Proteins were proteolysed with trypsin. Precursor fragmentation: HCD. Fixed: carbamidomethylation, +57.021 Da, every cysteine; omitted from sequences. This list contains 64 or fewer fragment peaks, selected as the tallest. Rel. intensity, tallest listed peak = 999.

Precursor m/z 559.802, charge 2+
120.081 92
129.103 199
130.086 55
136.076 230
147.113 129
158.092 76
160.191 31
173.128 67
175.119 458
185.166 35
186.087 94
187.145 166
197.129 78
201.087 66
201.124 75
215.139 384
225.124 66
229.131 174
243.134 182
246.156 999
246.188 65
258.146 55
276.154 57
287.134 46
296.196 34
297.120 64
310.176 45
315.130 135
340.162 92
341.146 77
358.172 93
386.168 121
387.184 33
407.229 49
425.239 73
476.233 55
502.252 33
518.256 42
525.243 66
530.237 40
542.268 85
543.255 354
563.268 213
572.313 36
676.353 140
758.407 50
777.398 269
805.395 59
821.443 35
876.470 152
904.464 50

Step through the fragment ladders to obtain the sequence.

The precursor has m/z 559.802 and charge 2+, which gives a neutral mass of 1117.589 Da.

With water plus a proton (19.018) as the starting point, the y ladder from the C-terminus reads:
y1 147.113: +128.095 = K
y2 276.154: +129.041 = E
y4 476.233: +200.079 = possibly A + E
y5 563.268: +87.035 = S
y6 676.353: +113.085 = L/I
y7 777.398: +101.045 = T
y8 876.470: +99.072 = V
Delta mass, final y ion to intact peptide (MH+): 242.13 = possibly E + L/I, or K + N

Putting the steps together: <gap 242.13>VTLS<gap 200.079>EK. This is not a full sequence. Any L could be I.

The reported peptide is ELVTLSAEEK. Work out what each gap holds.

Gap 242.13 -> EL (242.127)
Gap 200.079 -> AE (200.080)
Calculated mass 1117.587 Da; observed 1117.589 Da.

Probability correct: 99%
Interpreted peaks:
y(1)-H2O	129.103
y(1)-NH3	130.086
y(1)	147.113
a(2)	215.139
b(2)-H2O	225.124
b(2)	243.134
y(2)-H2O	258.146
y(2)	276.154
y(3)-H2O	387.184
b(4)-H2O	425.239
y(4)	476.233
y(5)	563.268
y(6)	676.353
y(7)	777.398
y(8)	876.470